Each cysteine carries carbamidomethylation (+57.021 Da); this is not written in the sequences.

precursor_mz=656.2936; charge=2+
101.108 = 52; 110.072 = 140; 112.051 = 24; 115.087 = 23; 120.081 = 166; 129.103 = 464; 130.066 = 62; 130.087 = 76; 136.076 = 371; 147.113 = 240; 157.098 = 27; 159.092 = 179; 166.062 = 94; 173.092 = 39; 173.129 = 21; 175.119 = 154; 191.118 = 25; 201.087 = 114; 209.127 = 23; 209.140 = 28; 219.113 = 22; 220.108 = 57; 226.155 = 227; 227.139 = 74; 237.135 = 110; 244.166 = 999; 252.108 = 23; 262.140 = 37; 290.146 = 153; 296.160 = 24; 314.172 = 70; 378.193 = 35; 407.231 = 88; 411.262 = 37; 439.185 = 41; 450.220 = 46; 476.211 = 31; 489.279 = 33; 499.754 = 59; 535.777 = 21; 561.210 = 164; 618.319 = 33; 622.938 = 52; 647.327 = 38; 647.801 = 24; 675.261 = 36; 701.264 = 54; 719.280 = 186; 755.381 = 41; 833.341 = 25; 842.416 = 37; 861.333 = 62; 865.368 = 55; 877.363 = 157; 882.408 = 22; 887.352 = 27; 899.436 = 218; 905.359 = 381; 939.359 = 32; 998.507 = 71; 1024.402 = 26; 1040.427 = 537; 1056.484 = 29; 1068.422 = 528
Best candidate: CREDGTWYPK (confident, 99%)
Chemical formula: C57H82N16O18S
Precursor error: +1.0 ppm
Matched intensity: 65%
Bond coverage: 5 of 9
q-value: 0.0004
Precursor neutral mass: 1310.573 Da
Residues the ladder does not order: C1-D4, G5-T6
Explained peaks: 147.11 = y1, 244.17 = y2, 407.23 = y3, 561.21 = b4, 719.28 = b6, 905.36 = b7, 1068.42 = b8, 129.10 = y1-H2O, 130.09 = y1-NH3, 226.16 = y2-H2O, 227.14 = y2-NH3, 701.26 = b6-H2O, 887.35 = b7-H2O, 877.36 = a7, 1040.43 = a8, 101.11 = immonium K, 136.08 = immonium Y, 159.09 = immonium W

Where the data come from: The sample derives from Ursus arctos arctos. Protein digestion was performed with trypsin. Acquired on Q Exactive HF with HCD.